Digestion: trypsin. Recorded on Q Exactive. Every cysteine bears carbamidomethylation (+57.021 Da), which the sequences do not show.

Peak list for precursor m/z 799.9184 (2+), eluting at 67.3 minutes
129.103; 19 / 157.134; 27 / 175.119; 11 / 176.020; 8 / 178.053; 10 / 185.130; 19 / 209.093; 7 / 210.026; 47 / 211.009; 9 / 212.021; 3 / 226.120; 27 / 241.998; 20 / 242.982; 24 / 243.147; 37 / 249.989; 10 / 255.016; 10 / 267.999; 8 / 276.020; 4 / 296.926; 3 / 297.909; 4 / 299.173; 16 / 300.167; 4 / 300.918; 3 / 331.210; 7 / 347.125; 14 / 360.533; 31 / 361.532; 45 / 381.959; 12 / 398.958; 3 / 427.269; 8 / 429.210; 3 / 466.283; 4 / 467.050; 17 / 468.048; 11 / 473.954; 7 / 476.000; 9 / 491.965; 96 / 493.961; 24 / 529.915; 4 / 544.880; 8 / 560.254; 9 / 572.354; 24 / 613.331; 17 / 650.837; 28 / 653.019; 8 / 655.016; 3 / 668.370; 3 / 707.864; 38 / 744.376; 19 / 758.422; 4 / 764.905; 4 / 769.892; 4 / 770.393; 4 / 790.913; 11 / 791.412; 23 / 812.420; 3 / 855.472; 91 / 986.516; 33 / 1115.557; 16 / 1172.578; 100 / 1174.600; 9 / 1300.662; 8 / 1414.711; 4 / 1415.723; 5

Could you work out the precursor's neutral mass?
Result 1597.822 Da; calc: (m/z − 1.00728) × 2.

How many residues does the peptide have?
The peptide is 15 residues long.

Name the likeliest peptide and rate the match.
#1 AINKGEMPADQLGVR, firm

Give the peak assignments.
157.134 a(2), 175.119 y(1), 185.130 b(2), 243.147 int(NK), 299.173 b(3), 300.167 int(NKG), 331.210 y(3), 427.269 b(4), 429.210 int(NKGE), 466.283 b(5)-18, 572.354 y(5), 613.331 b(6), 650.837 y(12)(2+), 707.864 y(13)(2+), 744.376 b(7), 758.422 y(7), 790.913 parent-18(2+), 791.412 parent-17(2+), 855.472 y(8), 986.516 y(9), 1115.557 y(10), 1172.578 y(11), 1300.662 y(12), 1414.711 y(13), 1415.723 y(13) 13C

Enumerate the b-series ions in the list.
b2, b3, b4, b6 and b7.

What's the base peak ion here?
Ion: y(11). m/z: 1172.578. Corresponds to the last 11 residues (GEMPADQLGVR), charge 1+.